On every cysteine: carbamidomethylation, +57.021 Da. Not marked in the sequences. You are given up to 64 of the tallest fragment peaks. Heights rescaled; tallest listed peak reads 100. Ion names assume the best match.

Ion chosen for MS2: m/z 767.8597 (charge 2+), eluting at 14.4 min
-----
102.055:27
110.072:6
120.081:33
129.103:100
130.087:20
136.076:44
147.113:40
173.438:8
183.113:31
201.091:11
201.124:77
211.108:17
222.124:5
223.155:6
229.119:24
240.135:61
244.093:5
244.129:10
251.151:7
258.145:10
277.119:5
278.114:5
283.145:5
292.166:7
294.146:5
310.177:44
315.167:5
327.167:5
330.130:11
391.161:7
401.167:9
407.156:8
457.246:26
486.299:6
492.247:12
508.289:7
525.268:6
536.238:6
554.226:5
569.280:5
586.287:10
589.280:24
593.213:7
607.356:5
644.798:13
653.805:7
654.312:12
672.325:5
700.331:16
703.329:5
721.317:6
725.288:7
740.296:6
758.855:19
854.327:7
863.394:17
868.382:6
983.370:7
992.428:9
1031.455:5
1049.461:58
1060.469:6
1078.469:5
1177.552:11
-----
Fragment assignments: [(102.055, "a1"), (120.081, "immonium F"), (129.103, "y1-H2O"), (130.087, "y1-NH3"), (136.076, "immonium Y"), (147.113, "y1"), (201.124, "a2"), (211.108, "b2-H2O"), (229.119, "b2"), (240.135, "internal-EK-H2O"), (244.093, "internal-NE"), (258.145, "internal-EK"), (277.119, "internal-EF"), (278.114, "internal-YN"), (292.166, "y2-H2O"), (310.177, "y2"), (315.167, "internal-EKG"), (391.161, "internal-NEF"), (407.156, "internal-EYN"), (457.246, "y3"), (525.268, "b5-H2O"), (554.226, "internal-YNEF"), (586.287, "y4"), (589.280, "y9²⁺"), (644.798, "y10-H2O²⁺"), (653.805, "y10²⁺"), (654.312, "b6-H2O"), (672.325, "b6"), (700.331, "y5"), (703.329, "y11²⁺"), (758.855, "parent-H2O²⁺"), (863.394, "y6"), (992.428, "y7"), (1031.455, "y8-H2O"), (1049.461, "y8"), (1060.469, "b9-H2O"), (1078.469, "b9"), (1177.552, "y9")]
Ranking: {"EVEKGEYNEFYK": "very strong, 99%"}
Modifications: none | Chemical formula: C70H99N15O24 | Precursor error: +4.0 ppm | Explained intensity: 80% | Bonds covered: 11 of 11

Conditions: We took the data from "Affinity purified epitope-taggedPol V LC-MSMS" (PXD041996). Biological source: Arabidopsis thaliana. Conditions of this sample: strain: T87 cell line; material: cultured cells; genotype: stably expressing 3xFLAG-10xHis-NRPE1 and GFP; extract: anti-FLAG affinity purified Pol V complex; medium: JPL3 medium. Proteins were cut into peptides with trypsin. Setup: Q Exactive, HCD.